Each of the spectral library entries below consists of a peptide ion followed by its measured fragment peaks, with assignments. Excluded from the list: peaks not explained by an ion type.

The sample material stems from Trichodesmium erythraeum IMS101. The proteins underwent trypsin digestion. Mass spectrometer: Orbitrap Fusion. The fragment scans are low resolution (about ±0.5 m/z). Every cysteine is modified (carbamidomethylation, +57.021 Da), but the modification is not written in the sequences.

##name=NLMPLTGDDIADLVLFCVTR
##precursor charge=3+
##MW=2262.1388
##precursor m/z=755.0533
Ion m/z	rel_int	Ion
175.12	197	y1
200.14	618	a2
228.12	259	b2
276.15	175	y2
341.20	180	b3-H2O
342.10	184	b3-NH3
359.18	429	b3
535.20	525	y4
682.30	956	y5
683.34	454	y5 isotope
795.40	999	y6
894.48	616	y7
895.45	263	y7 isotope
957.33	174	b9
1122.54	205	y9
1123.57	217	b11-H2O
1193.59	234	y10
Estimated probability: 99%